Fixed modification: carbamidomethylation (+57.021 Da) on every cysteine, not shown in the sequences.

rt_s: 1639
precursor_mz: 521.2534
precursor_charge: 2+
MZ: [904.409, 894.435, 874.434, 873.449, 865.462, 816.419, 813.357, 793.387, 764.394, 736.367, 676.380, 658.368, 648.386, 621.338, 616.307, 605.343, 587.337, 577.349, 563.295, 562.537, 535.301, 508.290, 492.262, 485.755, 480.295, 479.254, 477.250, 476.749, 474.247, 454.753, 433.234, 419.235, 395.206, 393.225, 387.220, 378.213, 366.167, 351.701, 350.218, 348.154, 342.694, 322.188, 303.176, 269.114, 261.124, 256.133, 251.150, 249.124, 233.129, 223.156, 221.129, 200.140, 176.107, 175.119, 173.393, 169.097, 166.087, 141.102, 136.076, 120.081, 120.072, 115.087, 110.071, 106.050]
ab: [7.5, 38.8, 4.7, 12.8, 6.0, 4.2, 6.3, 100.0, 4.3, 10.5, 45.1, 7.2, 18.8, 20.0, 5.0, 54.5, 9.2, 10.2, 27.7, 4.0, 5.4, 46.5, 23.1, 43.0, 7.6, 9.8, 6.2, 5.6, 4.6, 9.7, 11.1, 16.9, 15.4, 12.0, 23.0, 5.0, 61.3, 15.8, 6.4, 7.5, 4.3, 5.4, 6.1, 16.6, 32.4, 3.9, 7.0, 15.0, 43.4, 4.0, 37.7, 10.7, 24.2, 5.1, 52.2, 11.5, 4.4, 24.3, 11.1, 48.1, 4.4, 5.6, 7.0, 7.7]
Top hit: FTGDEVAFR
How sure: 0.98
Elemental formula: C47H68N12O15
Monoisotopic mass: 1040.4927 Da
Precursor error: -0.4 ppm
Explained intensity: 26%
Cleavages seen: 7 of 8
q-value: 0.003
Protein match: RNA polymerase sigma factor SigX (sigX, A0A0D8FTH7)
Protein positions: 65-73
Taxon: Ferrimicrobium acidiphilum
Observed mass: 1040.492 Da
Ion assignments: 120.081 [imm(F)], 175.119 [y(1)], 221.129 [a(2)], 249.124 [b(2)], 322.188 [y(2)], 393.225 [y(3)], 621.338 [y(5)], 736.367 [y(6)], 793.387 [y(7)], 894.435 [y(8)]

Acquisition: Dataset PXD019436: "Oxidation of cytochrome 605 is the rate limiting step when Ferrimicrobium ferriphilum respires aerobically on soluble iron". The sample derives from Ferrimicrobium acidiphilum DSM 19497. The study asks which respiratory proteins let the acidophilic actinobacterium Ferrimicrobium acidiphilum oxidise extracellular ferrous iron, combining in situ absorbance kinetics on intact cells with genomic and proteomic analysis. For the proteome, a single cell pellet was digested and fractionated offline into 12 fractions, each analysed by LC-MS/MS. Experimental condition: run type: fraction series; strain: DSM 19497; material: cells; fraction: basic reverse phase fraction 07. Enzyme: trypsin. Spectra were acquired by HCD fragmentation; the instrument was Orbitrap Fusion.